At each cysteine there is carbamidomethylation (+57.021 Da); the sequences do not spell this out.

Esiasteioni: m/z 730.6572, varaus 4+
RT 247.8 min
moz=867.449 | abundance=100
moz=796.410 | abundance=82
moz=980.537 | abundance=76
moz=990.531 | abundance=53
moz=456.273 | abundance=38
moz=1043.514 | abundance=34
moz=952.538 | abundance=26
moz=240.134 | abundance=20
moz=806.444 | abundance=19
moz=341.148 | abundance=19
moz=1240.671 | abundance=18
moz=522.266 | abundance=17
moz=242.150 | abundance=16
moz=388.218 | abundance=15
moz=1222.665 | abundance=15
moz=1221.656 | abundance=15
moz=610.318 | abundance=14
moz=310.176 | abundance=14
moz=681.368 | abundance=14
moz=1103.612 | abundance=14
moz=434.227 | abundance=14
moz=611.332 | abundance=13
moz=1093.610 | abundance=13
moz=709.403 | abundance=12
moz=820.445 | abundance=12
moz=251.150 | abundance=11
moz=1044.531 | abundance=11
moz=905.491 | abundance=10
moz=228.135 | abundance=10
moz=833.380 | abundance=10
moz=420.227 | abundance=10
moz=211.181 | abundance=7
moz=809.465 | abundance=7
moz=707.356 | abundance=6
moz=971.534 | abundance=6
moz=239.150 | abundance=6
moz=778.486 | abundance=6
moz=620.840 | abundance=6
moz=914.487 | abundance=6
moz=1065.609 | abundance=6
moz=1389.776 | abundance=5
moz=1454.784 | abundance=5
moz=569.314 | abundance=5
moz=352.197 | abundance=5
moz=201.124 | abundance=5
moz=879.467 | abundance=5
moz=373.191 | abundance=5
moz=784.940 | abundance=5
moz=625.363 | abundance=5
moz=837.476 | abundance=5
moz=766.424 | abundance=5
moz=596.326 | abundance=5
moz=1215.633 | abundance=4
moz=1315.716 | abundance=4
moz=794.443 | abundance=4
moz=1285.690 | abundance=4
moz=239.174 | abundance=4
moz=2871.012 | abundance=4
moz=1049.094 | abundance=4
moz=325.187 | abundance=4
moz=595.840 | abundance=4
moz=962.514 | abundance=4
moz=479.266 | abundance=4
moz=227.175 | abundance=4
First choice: RWLPAGDALLQMITIHLPSPVTAQKY, confident, 99%
Monoisotopic mass: 2918.5841 Da
Precursor error: +5.4 ppm
Share of listed intensity explained: 66%
Source protein: Elongation factor 2 (EEF2, P13639)
Location: 342-367
Protein's organism: Homo sapiens
Measured neutral mass: 2918.600 Da
Order not fixed by the main ion series: R1-L3, P4-D7, Q11-I13, T14-I15, P18-S19, P20-V21, T22-Q24, K25-Y26
Assigned peaks: y2 = 310.176, y5 = 610.318, y7 = 806.444, y9 = 990.531, y10 = 1103.612, y11 = 1240.671, y11++ = 620.840, y13 = 1454.784, b3 = 456.273, b7 = 796.410, b8 = 867.449, b8++ = 434.227, b9 = 980.537, b10 = 1093.610, y3-H2O = 420.227, y11-H2O = 1222.665, y16-NH3++ = 905.491, b9-H2O = 962.514, a9 = 952.538, internal-VT = 201.124, internal-LL = 227.175, internal-LQ = 242.150, internal-IH = 251.150, internal-PAGD = 341.148, internal-TIH = 352.197, internal-LQM = 373.191, internal-PVTAQK = 625.363

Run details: organism=Homo sapiens. Recorded for this sample: material: colon mucosa biopsy (sigmoid); clinical group: ulcerative colitis (non-inflamed tissue); method: nanoLC C18, Q Exactive Plus, positive DDA, label-free. The technique used to fragment the peptides was HCD.